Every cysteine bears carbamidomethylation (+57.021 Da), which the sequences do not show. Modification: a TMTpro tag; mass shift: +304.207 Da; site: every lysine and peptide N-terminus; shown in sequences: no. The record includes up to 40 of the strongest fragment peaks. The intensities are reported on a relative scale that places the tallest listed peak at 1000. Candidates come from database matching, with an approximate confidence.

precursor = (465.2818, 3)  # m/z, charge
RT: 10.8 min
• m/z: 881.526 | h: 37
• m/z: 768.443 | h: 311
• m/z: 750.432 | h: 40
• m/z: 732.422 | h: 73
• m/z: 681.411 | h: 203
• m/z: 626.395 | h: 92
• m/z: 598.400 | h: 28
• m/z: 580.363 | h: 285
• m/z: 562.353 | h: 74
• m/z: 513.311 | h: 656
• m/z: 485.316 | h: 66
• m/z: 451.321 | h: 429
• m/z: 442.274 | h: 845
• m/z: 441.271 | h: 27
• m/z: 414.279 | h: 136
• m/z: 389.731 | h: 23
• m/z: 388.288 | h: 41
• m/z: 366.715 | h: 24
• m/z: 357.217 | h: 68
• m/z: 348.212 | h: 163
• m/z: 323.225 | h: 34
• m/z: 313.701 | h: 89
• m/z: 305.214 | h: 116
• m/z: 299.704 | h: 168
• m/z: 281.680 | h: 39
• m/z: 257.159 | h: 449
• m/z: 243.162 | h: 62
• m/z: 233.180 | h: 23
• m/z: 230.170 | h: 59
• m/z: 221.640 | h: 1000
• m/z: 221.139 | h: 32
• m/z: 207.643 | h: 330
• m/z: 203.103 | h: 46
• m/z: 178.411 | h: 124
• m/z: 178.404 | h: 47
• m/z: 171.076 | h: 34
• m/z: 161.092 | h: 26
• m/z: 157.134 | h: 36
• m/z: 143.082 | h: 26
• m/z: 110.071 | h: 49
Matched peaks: {"y1": 451.321, "y2": 580.363, "y3": 681.411, "y4": 768.443, "y5": 881.526, "y5++": 441.271, "b1": 442.274, "b1++": 221.640, "b2": 513.311, "b2++": 257.159, "b3": 626.395, "b3++": 313.701, "b4++": 357.217, "y2-H2O": 562.353, "y2-H2O++": 281.680, "y4-H2O": 750.432, "b4-H2O++": 348.212, "a1": 414.279, "a2": 485.316, "a3": 598.400, "imm H": 110.071, "cleaved tag": 305.214}
Best match: HALSTEK [possible, 50%] / HAISTEK [possible, 50%]

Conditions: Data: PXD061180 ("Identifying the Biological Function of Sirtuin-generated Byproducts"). The sample originates from Homo sapiens. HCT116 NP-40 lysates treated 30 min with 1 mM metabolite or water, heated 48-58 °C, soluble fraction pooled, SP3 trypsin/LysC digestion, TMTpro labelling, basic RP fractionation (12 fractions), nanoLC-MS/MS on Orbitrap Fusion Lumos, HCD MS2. The sample: strain: HCT116; material: cell lysate; extract: soluble fraction after 48-58 °C heat gradient; multiplexed treatments: water control, O-acetyl-ADP-ribose, ADP-ribose, nicotinamide, NAD, AMP (1 mM each). Digestion of the proteins employed trypsin. Spectra were recorded on Orbitrap Fusion Lumos using HCD fragmentation.